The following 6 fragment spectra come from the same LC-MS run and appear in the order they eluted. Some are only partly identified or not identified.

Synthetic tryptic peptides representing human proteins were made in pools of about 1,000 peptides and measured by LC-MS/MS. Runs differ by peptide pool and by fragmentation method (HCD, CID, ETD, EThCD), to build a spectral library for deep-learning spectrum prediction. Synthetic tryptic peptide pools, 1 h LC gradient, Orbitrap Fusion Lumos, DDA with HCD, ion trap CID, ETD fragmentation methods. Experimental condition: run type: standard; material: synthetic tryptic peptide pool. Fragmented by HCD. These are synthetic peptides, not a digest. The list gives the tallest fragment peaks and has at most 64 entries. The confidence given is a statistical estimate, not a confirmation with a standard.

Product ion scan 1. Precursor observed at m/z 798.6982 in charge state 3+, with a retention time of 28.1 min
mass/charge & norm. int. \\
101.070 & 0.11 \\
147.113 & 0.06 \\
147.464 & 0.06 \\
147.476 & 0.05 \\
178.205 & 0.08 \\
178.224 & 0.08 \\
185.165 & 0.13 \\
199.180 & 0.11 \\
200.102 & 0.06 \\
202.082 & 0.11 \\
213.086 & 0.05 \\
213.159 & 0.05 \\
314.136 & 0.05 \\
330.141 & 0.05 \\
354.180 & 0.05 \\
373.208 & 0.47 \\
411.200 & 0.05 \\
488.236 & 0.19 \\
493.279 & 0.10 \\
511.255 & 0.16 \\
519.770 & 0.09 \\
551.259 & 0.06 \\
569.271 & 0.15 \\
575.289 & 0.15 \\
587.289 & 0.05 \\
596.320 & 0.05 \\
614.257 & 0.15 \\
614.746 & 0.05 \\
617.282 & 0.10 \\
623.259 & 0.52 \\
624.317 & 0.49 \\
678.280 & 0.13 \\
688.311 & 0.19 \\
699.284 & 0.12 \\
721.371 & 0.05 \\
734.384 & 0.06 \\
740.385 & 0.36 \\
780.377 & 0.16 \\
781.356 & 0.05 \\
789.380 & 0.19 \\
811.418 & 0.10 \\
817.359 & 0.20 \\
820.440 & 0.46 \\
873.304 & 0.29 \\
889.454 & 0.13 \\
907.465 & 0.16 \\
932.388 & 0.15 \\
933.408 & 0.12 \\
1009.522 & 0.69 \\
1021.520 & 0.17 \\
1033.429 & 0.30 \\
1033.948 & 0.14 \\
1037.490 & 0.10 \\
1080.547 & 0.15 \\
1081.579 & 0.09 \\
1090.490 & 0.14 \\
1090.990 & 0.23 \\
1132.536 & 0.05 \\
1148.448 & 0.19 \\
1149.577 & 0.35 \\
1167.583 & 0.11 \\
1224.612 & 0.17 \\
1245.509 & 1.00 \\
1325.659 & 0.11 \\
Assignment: ILEHMPVSNQKPDTDEAEDPE
ID confidence: 0.70
Could also be: ILEHMPVSNQPKDTDEAEDPE, 0.20
Peak annotations for the leading candidate: 1245.509 [y(11)] | 623.259 [y(11) 2+] | 493.279 [b(4)] | 624.317 [b(5)] | 721.371 [b(6)] | 820.440 [b(7)] | 907.465 [b(8)] | 1021.520 [b(9)] | 511.255 [b(9) 2+] | 1149.577 [b(10)] | 575.289 [b(10) 2+] | 614.257 [y(11)-H2O 2+] | 614.746 [y(11)-NH3 2+] | 678.280 [y(12)-H2O 2+] | 889.454 [b(8)-H2O] | 1132.536 [b(10)-NH3] | 199.180 [a(2)] | 596.320 [a(5)] | 314.136 [int(PDT)] | 330.141 [int(SNQ)] | 101.070 [immonium Q]

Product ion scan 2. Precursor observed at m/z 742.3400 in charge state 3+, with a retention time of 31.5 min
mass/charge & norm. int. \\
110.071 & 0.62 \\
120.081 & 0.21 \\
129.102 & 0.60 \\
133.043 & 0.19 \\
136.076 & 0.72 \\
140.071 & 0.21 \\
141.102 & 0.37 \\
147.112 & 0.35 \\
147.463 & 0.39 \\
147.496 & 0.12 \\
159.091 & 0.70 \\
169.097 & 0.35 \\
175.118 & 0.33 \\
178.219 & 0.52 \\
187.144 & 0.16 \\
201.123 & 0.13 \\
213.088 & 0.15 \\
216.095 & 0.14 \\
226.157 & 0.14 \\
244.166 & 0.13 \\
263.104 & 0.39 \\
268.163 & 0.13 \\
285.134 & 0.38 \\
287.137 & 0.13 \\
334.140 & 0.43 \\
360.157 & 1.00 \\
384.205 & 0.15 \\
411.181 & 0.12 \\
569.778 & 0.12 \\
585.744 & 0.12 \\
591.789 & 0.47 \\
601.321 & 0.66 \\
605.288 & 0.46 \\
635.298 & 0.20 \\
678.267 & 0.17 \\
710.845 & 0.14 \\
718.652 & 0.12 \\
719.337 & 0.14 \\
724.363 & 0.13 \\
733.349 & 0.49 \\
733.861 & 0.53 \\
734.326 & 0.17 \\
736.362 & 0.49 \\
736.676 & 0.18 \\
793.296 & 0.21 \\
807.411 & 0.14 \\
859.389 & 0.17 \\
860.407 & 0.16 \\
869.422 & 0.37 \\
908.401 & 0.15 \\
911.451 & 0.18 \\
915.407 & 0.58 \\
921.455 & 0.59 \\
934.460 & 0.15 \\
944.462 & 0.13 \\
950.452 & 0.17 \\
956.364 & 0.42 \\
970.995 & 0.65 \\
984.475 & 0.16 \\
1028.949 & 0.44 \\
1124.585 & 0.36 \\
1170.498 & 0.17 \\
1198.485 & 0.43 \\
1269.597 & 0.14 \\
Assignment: FDAISHTSPVTLYDC[+57.0215]HSM[+15.9949]K
ID confidence: 0.99
Explained intensity: 28%
Order not shown by the fragments: F1-D2, I4-S8, T11-L12, C15-M18
Peak annotations: 147.112 [y(1)] | 678.267 [y(5)] | 793.296 [y(6)] | 956.364 [y(7)] | 1170.498 [y(9)] | 585.744 [y(9) 2+] | 635.298 [y(10) 2+] | 263.104 [b(2)] | 334.140 [b(3)] | 859.389 [b(8)] | 129.102 [y(1)-H2O] | 569.778 [b(11)-H2O 2+] | 736.676 [precursor-NH3 3+] | 110.071 [immonium H] | 120.081 [immonium F] | 133.043 [immonium C(cam)] | 136.076 [immonium Y] | 860.407 [b(8) iso1]

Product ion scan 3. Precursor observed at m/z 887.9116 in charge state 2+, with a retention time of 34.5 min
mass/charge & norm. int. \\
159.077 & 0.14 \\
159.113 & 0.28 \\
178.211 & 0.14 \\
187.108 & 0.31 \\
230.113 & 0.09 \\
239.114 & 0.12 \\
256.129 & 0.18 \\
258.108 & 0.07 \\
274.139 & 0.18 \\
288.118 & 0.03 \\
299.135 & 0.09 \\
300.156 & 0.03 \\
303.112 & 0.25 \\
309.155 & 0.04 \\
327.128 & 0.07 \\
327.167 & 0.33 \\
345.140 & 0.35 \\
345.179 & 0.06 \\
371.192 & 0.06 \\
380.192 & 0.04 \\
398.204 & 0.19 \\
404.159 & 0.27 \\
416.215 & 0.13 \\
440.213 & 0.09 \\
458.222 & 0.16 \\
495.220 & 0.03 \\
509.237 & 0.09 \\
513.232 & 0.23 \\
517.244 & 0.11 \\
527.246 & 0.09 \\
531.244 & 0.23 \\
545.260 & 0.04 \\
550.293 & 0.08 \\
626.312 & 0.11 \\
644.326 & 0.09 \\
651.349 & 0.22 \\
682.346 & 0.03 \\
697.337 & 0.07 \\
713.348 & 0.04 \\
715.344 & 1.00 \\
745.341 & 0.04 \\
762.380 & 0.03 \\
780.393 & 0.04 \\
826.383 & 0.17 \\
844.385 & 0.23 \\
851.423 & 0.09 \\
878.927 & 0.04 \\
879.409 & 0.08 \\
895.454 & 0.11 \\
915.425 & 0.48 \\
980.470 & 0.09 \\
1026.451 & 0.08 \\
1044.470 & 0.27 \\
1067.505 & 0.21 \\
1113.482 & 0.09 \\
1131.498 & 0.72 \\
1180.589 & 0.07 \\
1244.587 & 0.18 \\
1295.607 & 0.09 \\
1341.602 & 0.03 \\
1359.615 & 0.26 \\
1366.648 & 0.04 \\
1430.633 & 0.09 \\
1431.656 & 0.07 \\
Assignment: SVSAADLSEAEPTLTHM[+15.9949]
ID confidence: 0.99
Explained intensity: 90%
Order not shown by the fragments: S1-V2, P12-T13, H16-M17
Peak annotations: 303.112 [y(2)] | 404.159 [y(3)] | 517.244 [y(4)] | 715.344 [y(6)] | 844.385 [y(7)] | 915.425 [y(8)] | 458.222 [y(8) 2+] | 1044.470 [y(9)] | 1131.498 [y(10)] | 1244.587 [y(11)] | 1359.615 [y(12)] | 1430.633 [y(13)] | 187.108 [b(2)] | 274.139 [b(3)] | 345.179 [b(4)] | 416.215 [b(5)] | 531.244 [b(6)] | 644.326 [b(7)] | 239.114 [y(2)-CH4SO] | 651.349 [y(6)-CH4SO] | 697.337 [y(6)-H2O] | 780.393 [y(7)-CH4SO] | 826.383 [y(7)-H2O] | 851.423 [y(8)-CH4SO] | 980.470 [y(9)-CH4SO] | 1026.451 [y(9)-H2O] | 1067.505 [y(10)-CH4SO] | 1113.482 [y(10)-H2O] | 1180.589 [y(11)-CH4SO] | 1295.607 [y(12)-CH4SO] | 1341.602 [y(12)-H2O] | 1366.648 [y(13)-CH4SO] | 256.129 [b(3)-H2O] | 327.167 [b(4)-H2O] | 398.204 [b(5)-H2O] | 513.232 [b(6)-H2O] | 626.312 [b(7)-H2O] | 713.348 [b(8)-H2O] | 159.113 [a(2)] | 879.409 [precursor-NH3 2+] | 159.077 [int(SA)] | 230.113 [int(SAA)] | 258.108 [int(AAD)] | 288.118 [int(SEA)] | 300.156 [int(ADL)] | 345.140 [int(SAAD)] | 371.192 [int(AADL)] | 550.293 [int(PTLTH)] | 1431.656 [y(13) iso1]

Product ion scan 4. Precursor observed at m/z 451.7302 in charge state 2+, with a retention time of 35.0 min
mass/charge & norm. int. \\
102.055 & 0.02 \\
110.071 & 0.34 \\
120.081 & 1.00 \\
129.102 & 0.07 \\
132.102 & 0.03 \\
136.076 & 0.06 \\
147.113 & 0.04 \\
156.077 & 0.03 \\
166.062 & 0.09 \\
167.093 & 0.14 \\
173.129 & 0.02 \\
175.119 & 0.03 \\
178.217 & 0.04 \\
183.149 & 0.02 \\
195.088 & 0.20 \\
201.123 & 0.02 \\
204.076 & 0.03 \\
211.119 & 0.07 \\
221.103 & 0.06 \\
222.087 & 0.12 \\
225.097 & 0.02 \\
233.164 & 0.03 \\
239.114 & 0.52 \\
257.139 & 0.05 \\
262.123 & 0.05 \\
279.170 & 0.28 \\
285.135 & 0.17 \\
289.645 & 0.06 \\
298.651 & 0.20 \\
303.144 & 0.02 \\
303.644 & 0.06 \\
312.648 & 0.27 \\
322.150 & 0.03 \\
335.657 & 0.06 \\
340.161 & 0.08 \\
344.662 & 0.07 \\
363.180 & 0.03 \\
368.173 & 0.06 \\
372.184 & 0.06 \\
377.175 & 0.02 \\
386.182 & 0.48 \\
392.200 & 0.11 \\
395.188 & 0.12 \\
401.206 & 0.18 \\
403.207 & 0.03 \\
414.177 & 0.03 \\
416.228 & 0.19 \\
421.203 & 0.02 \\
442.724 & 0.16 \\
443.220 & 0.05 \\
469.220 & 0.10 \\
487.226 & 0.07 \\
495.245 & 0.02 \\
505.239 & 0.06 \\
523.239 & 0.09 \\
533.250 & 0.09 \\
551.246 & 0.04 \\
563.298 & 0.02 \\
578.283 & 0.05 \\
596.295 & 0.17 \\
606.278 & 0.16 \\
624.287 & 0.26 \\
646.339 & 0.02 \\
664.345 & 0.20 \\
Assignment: THTFHFL
ID confidence: 0.99
Explained intensity: 73%
Order not shown by the fragments: none
Peak annotations: 132.102 [y(1)] | 279.170 [y(2)] | 416.228 [y(3)] | 563.298 [y(4)] | 664.345 [y(5)] | 401.206 [y(6) 2+] | 239.114 [b(2)] | 340.161 [b(3)] | 487.226 [b(4)] | 624.287 [b(5)] | 312.648 [b(5) 2+] | 386.182 [b(6) 2+] | 646.339 [y(5)-H2O] | 392.200 [y(6)-H2O 2+] | 221.103 [b(2)-H2O] | 322.150 [b(3)-H2O] | 469.220 [b(4)-H2O] | 606.278 [b(5)-H2O] | 303.644 [b(5)-H2O 2+] | 377.175 [b(6)-H2O 2+] | 211.119 [a(2)] | 596.295 [a(5)] | 442.724 [precursor-H2O 2+] | 443.220 [precursor-NH3 2+] | 257.139 [int(FH-CO)] | 285.135 [int(FH)] | 523.239 [int(HTFH)] | 533.250 [int(TFHF)] | 110.071 [immonium H] | 120.081 [immonium F]

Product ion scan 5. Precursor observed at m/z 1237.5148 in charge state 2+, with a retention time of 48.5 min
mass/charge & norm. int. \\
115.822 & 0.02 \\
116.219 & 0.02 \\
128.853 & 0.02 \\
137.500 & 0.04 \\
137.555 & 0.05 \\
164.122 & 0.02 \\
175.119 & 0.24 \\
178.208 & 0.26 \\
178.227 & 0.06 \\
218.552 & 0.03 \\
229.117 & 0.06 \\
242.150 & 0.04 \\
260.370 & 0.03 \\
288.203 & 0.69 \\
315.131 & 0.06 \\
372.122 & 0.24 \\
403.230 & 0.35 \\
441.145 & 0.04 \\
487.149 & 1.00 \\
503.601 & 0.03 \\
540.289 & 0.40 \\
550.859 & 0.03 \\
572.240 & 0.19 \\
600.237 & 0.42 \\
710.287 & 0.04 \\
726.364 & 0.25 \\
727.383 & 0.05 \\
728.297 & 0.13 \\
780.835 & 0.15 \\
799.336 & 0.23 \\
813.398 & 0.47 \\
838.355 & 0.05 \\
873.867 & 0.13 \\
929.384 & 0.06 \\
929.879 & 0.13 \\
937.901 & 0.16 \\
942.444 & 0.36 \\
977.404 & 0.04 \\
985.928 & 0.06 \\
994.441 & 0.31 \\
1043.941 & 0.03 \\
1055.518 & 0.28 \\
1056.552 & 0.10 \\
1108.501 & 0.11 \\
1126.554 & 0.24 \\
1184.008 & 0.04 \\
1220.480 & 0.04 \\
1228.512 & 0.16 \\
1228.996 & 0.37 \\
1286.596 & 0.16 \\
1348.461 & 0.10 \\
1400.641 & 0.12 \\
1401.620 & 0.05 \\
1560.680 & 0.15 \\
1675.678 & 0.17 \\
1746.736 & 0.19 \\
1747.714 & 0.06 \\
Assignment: C[+39.9949]DLDLQADC[+57.0215]NC[+57.0215]ALESWHDIR
ID confidence: 0.75
Peak annotations: 175.119 [y(1)] | 288.203 [y(2)] | 403.230 [y(3)] | 540.289 [y(4)] | 726.364 [y(5)] | 813.398 [y(6)] | 942.444 [y(7)] | 1055.518 [y(8)] | 1126.554 [y(9)] | 1286.596 [y(10)] | 1400.641 [y(11)] | 1560.680 [y(12)] | 780.835 [y(12) 2+] | 1675.678 [y(13)] | 838.355 [y(13) 2+] | 1746.736 [y(14)] | 873.867 [y(14) 2+] | 937.901 [y(15) 2+] | 994.441 [y(16) 2+] | 1108.501 [y(18) 2+] | 372.122 [b(3)] | 487.149 [b(4)] | 600.237 [b(5)] | 728.297 [b(6)] | 799.336 [b(7)] | 1348.461 [b(11)] | 929.384 [y(15)-NH3 2+] | 985.928 [y(16)-NH3 2+] | 710.287 [b(6)-H2O] | 572.240 [a(5)] | 1228.512 [precursor-H2O 2+] | 1228.996 [precursor-NH3 2+] | 229.117 [int(DL)] | 242.150 [int(LQ)] | 315.131 [int(QAD)] | 929.879 [y(15)-NH3 2+ iso1] | 1747.714 [y(14) iso1]

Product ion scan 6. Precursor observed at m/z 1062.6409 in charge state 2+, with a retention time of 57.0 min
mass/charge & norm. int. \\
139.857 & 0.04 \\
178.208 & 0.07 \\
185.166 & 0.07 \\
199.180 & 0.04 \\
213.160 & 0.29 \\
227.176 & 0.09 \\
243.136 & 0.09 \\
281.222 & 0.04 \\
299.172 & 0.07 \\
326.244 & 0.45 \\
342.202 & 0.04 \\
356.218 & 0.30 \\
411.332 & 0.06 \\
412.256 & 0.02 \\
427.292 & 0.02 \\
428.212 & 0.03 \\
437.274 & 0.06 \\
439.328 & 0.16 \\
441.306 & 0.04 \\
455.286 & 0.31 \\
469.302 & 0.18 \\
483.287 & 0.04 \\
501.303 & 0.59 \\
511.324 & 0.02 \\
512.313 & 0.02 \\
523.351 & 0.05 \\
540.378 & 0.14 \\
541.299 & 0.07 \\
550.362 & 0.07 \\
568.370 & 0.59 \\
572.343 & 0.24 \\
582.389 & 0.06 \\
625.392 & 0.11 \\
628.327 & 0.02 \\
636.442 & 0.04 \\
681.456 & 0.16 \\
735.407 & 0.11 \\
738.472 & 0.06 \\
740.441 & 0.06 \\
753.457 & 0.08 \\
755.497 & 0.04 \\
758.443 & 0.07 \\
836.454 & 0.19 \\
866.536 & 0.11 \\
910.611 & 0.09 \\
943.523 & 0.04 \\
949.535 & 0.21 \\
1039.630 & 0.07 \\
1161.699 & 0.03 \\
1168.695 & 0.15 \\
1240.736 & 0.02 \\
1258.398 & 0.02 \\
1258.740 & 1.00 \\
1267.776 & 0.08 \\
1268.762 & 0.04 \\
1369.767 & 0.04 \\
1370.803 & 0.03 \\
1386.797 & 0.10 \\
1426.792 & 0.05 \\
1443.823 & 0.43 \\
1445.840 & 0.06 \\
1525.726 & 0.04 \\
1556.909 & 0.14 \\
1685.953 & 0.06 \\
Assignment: LVILEIGQKPVILTYAPGTV
ID confidence: 0.85
Explained intensity: 63%
Order not shown by the fragments: L1-V2, K9-V20
Peak annotations: 1258.740 [y(12)] | 1386.797 [y(13)] | 1443.823 [y(14)] | 1556.909 [y(15)] | 1685.953 [y(16)] | 213.160 [b(2)] | 326.244 [b(3)] | 439.328 [b(4)] | 568.370 [b(5)] | 681.456 [b(6)] | 738.472 [b(7)] | 866.536 [b(8)] | 1240.736 [y(12)-H2O] | 1369.767 [y(13)-NH3] | 1426.792 [y(14)-NH3] | 550.362 [b(5)-H2O] | 185.166 [a(2)] | 411.332 [a(4)] | 540.378 [a(5)] | 199.180 [int(IL-CO)] | 227.176 [int(IL)] | 243.136 [int(LE)] | 299.172 [int(IGQ)] | 356.218 [int(ILE)] | 427.292 [int(VILT)] | 428.212 [int(EIGQ)] | 455.286 [int(VILE)] | 469.302 [int(ILEI)]